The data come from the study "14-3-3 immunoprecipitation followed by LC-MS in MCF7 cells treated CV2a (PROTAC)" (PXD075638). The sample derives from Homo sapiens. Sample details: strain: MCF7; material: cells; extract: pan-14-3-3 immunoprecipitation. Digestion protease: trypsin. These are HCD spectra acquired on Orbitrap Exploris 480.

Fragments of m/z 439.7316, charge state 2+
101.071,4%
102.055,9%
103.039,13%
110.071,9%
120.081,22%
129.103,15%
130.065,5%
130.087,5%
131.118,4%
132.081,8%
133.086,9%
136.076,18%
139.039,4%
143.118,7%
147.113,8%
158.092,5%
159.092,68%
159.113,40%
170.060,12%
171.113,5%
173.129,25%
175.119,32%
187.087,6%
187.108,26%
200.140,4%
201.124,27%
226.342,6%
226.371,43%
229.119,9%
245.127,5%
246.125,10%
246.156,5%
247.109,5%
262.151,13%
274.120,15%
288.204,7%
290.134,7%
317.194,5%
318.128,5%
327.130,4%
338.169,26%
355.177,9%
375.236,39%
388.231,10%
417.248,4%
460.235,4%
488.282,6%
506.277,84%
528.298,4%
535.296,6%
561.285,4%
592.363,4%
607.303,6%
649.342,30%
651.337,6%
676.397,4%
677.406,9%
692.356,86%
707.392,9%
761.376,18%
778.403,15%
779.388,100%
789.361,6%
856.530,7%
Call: VSWMISR
Conf.: 0.99
Modified residues: none
Theoretical neutral mass: 877.4480 Da
Error: +0.7 ppm
Share of listed intensity explained: 62%
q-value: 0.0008
Species: Homo sapiens
Precursor neutral mass: 877.449 Da
Order taken from the database: none
Marked peaks: y6 = 779.388, y5 = 692.356, y4 = 506.277, W immonium = 159.092, a2 = 159.113, y3 = 375.236, y1 = 175.119, int(IS) = 201.124, y5-NH3^2+ = 338.169, b2 = 187.108, int(IS-CO) = 173.129, y6-H2O = 761.376, int(SW) = 274.120, y2 = 262.151, int(SW-CO) = 246.125, b3-H2O = 355.177, int(WM-CO) = 290.134, int(WM) = 318.128, y2-NH3 = 245.127, y1-NH3 = 158.092